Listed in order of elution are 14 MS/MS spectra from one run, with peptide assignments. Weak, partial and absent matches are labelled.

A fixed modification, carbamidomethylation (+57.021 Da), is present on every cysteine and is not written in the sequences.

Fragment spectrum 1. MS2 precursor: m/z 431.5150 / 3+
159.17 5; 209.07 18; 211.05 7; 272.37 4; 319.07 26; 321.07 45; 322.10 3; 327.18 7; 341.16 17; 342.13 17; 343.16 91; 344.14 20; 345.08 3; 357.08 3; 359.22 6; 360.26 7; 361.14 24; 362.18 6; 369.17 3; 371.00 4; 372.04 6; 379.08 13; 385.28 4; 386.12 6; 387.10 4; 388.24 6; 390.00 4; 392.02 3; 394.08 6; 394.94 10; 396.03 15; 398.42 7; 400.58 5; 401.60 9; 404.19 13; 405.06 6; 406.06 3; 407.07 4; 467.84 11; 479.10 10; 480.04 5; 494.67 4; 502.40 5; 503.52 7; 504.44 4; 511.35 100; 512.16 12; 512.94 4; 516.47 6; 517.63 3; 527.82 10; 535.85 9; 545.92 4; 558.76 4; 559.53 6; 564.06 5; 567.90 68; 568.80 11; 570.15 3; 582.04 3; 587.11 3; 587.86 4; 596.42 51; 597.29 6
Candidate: TGLSM[+15.9949]GEHCER - 0.70
Marked peaks:
159.17  b2
341.16  b4-H2O or y8 3+
359.22  b4
379.08  y9 3+
467.84  y7 2+
511.35  y8 2+
567.90  y9 2+
596.42  y10 2+

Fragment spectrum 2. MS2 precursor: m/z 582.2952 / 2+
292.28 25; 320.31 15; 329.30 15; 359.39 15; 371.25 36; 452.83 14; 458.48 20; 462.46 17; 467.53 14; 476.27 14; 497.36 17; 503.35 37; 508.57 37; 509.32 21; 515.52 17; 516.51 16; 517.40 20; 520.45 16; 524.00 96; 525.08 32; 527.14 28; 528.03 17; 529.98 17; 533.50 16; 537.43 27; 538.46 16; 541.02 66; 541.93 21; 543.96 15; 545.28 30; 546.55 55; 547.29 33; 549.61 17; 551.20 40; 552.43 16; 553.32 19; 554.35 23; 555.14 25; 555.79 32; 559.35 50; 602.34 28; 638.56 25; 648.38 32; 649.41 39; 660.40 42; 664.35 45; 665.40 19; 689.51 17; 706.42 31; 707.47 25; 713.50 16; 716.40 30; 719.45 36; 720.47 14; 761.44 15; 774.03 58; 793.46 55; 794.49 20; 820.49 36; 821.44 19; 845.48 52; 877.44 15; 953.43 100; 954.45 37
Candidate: unknown

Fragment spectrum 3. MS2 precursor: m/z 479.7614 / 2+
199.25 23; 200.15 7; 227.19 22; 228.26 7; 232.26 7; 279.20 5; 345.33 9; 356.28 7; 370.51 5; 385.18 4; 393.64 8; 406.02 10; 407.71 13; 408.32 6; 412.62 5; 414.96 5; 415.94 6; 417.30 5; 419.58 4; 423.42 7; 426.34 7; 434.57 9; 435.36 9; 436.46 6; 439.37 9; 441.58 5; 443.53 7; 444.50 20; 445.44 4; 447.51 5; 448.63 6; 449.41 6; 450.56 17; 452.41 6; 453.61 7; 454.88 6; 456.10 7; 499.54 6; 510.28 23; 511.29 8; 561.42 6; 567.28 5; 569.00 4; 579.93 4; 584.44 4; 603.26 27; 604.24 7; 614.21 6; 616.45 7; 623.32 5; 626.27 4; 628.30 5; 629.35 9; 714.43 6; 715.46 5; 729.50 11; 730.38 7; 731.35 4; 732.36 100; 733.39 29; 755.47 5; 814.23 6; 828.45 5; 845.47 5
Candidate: LLEEELGR - 0.75
Marked peaks:
199.25  a2
227.19  b2
232.26  y2
345.33  y3
356.28  b3
603.26  y5
604.24  y5 13C
714.43  y6-H2O
732.36  y6
733.39  y6 13C
828.45  y7-NH3
845.47  y7

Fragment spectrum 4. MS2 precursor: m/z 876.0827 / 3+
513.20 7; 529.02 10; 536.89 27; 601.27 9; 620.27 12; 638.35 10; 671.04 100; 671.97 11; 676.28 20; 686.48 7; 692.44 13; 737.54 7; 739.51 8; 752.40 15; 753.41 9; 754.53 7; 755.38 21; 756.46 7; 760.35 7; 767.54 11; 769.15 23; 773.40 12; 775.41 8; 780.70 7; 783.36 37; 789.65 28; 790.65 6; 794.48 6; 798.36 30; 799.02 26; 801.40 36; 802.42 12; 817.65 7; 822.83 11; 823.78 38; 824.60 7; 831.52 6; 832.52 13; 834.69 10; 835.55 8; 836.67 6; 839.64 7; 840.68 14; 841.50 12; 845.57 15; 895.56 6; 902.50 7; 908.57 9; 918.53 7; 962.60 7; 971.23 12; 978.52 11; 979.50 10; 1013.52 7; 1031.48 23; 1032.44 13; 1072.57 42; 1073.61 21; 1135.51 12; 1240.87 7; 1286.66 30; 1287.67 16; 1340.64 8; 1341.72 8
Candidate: TPVSTTVTDEPGTPGNPGGSNEGDLVK - 0.60
Marked peaks:
536.89  y11 2+
671.04  y14 2+
686.48  b7
692.44  b14 2+
798.36  y17 2+
817.65  b17-H2O 2+
902.50  b9
918.53  y9
971.23  y20 2+
1013.52  b10-H2O
1031.48  b10
1032.44  b10 13C
1072.57  y11
1073.61  y11 13C
1240.87  b26 2+
1286.66  b13
1287.67  b13 13C
1340.64  y14
1341.72  y14 13C

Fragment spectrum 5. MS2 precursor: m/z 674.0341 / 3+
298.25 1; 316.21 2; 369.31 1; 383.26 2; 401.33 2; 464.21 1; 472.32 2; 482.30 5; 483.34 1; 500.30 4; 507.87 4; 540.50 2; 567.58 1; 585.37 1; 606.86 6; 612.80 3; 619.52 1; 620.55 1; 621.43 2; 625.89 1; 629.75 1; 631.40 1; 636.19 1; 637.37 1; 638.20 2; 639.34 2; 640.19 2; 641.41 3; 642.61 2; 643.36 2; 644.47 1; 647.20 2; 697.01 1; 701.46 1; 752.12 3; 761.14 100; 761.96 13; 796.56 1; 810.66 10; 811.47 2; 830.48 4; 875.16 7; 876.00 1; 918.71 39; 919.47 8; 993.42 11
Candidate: ALSEVPAALRPEVFHQAGK - 0.90
Marked peaks:
383.26  b4-H2O
482.30  b5-H2O
483.34  b5-H2O 13C
500.30  b5
507.87  y14 3+
612.80  y17 3+
641.41  y11 2+
752.12  y14-H2O 2+
761.14  y14 2+
810.66  y15 2+
875.16  y16 2+
918.71  y17 2+

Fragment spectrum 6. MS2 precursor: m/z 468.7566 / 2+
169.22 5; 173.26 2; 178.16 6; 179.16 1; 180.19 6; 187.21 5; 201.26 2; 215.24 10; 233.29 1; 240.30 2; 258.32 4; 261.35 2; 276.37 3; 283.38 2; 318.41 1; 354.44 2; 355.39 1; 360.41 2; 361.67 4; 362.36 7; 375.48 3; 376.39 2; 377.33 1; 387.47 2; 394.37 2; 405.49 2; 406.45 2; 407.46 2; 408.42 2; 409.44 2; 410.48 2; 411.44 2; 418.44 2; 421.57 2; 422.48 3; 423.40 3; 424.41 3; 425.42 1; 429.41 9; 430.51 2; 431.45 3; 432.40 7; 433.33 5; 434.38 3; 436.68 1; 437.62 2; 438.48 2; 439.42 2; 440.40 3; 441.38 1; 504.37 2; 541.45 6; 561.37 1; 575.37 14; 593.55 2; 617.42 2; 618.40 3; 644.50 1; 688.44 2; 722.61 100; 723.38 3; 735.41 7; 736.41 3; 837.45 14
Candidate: VDFLSVEK - 0.25
Marked peaks:
187.21  a2
215.24  b2
258.32  y2-H2O
276.37  y2
362.36  b3
375.48  y3
575.37  y5
722.61  y6
837.45  y7

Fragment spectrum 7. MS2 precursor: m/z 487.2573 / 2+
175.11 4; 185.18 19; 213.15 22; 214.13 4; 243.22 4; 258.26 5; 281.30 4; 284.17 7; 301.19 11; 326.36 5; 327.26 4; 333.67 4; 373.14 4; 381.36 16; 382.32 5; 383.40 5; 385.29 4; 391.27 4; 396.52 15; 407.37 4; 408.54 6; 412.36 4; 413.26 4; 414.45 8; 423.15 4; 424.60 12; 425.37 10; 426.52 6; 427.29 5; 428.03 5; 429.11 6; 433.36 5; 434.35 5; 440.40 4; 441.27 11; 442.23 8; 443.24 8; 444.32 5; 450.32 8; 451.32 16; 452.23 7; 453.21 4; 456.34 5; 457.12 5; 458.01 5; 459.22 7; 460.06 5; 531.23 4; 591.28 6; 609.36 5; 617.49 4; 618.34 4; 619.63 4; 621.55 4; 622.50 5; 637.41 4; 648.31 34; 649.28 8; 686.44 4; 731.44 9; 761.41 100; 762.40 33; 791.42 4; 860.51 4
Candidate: IVLGDWDR - 0.80
Marked peaks:
175.11  y1
185.18  a2
213.15  b2
326.36  b3
381.36  y6 2+
459.22  y3-NH3
591.28  y4
648.31  y5
649.28  y5 13C
761.41  y6
762.40  y6 13C
860.51  y7

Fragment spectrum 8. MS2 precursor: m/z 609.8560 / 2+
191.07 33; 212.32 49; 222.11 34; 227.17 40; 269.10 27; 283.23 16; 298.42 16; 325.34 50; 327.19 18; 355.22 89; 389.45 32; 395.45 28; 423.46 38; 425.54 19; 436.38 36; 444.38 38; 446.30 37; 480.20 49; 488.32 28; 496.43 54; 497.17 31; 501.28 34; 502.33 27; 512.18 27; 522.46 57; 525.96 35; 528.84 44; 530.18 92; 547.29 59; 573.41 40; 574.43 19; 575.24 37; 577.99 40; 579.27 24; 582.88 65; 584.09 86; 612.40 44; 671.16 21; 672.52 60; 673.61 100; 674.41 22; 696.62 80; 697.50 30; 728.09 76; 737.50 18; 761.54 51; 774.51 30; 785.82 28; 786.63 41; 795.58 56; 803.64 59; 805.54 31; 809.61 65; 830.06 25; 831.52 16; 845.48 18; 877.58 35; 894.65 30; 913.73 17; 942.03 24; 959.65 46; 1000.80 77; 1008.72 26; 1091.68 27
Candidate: FASQIVALELK - 0.95
Marked peaks:
191.07  a2
389.45  y3
547.29  b5
573.41  y5
574.43  y5 13C
672.52  y6
785.82  y7
913.73  y8
959.65  b9
1000.80  y9

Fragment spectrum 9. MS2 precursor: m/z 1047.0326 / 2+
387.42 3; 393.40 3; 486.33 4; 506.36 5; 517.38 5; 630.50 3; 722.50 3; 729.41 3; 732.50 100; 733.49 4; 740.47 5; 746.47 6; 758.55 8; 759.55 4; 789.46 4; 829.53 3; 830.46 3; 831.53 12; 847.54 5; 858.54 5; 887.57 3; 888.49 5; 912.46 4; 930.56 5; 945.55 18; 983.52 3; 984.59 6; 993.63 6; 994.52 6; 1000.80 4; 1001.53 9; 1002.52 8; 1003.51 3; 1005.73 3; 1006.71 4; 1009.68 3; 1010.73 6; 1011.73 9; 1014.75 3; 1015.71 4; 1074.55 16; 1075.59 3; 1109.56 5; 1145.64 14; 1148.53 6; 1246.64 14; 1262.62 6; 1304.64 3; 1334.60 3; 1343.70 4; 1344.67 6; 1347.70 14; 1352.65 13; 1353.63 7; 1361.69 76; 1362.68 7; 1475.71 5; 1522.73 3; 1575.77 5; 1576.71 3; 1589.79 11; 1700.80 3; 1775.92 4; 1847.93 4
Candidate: no reliable match

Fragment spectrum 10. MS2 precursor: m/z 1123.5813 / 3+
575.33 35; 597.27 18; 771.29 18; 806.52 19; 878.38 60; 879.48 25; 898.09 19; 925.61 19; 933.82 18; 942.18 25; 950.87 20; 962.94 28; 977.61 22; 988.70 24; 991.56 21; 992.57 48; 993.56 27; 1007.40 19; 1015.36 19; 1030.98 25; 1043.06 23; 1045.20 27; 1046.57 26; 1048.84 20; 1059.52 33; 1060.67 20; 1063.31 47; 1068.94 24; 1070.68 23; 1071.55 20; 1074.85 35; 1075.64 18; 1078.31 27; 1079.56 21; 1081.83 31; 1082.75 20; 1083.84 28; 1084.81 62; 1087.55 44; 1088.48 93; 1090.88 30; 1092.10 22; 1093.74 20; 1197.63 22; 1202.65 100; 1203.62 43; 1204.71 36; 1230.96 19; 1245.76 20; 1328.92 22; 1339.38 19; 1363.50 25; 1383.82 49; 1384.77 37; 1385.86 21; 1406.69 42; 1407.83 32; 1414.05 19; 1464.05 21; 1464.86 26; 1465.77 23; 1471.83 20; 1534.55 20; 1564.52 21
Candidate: TLPLHVEATPEGLIYQSIGM[+15.9949]PLNFAQTQQR - 0.90
Marked peaks:
878.38  y7
879.48  y7 13C
925.61  b17 2+
992.57  y8
993.56  y8 13C
1059.52  b10
1060.67  b10 13C
1090.88  y19 2+
1202.65  y10
1203.62  y10 13C
1245.76  b12 or y22-H2O 2+
1406.69  y12
1407.83  y12 13C
1471.83  b14

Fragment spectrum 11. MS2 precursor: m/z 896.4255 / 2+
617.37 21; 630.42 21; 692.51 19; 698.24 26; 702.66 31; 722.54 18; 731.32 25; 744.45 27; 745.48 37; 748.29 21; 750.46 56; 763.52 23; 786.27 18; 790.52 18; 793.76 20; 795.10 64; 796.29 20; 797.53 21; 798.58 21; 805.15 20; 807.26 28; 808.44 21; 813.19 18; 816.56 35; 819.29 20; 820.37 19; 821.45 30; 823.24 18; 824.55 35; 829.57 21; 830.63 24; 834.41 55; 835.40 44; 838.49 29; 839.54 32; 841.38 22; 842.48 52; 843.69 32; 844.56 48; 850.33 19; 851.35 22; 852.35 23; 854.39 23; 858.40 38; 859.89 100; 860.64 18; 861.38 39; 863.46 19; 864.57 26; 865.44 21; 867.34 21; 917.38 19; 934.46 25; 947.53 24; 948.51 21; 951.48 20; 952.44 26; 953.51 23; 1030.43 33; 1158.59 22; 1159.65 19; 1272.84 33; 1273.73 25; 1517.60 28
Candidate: unidentified

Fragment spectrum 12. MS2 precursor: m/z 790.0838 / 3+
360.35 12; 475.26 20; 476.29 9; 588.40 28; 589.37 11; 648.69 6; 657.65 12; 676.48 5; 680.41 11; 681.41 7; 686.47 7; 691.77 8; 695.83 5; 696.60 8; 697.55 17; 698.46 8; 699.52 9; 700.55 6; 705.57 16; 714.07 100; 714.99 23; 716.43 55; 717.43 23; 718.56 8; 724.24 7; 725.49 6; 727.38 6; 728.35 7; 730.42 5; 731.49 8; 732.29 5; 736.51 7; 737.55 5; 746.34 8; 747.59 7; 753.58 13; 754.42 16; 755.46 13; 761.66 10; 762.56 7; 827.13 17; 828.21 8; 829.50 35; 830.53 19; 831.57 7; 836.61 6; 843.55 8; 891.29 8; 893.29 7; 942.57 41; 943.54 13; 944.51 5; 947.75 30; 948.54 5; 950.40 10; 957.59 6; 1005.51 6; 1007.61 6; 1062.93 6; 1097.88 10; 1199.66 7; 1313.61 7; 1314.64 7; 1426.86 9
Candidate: MRPSMIFSRTNADFLLEVLK - 0.75 / NQILNLTTDNANILLQIDNAR selected as M+1 - 0.10
Marked peaks, assuming the first:
714.07  y6
714.99  y6 13C
716.43  b6
717.43  b6 13C
753.58  y13 2+
754.42  b13 2+
827.13  y14 2+
843.55  y7-H2O
950.40  b8
1005.51  b17 2+

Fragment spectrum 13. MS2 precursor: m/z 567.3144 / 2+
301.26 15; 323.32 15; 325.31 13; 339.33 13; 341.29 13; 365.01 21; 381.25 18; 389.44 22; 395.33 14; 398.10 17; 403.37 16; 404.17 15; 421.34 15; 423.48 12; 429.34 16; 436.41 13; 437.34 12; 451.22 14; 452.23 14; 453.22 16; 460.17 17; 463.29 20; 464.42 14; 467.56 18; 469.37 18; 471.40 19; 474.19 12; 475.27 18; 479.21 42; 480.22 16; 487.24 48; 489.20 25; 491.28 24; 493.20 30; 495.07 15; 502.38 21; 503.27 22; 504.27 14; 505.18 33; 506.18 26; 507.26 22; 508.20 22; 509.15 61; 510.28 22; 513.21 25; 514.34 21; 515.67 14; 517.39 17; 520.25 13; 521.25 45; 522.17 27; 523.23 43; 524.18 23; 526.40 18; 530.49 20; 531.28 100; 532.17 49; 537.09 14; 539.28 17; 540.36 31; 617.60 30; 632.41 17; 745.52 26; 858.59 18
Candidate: unassigned

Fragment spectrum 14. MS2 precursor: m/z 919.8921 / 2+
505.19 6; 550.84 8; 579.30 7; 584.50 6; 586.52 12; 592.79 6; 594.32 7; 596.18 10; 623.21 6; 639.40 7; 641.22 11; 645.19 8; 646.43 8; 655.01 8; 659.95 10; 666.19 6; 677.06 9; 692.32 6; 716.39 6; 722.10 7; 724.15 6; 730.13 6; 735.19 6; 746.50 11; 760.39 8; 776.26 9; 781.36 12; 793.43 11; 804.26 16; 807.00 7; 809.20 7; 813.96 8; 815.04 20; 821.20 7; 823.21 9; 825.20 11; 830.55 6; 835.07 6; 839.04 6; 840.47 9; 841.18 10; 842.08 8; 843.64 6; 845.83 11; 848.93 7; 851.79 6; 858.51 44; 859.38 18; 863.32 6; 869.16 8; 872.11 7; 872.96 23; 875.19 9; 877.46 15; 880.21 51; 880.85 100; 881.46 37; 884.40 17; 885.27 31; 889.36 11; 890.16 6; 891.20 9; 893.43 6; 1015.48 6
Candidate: none found

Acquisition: Sample: Pseudomonas putida KT2440. Experimental condition: strain: KT2440; material: PHA granules; medium: M63 nitrogen-limited minimal medium with 15 mM sodium octanoate; time: 24 hours; extract: sucrose gradient granule isolation. Proteins were cut into peptides with trypsin. Fragmentation by CID; spectra measured on LTQ Orbitrap Velos. Fragment m/z values are accurate only to about 0.5.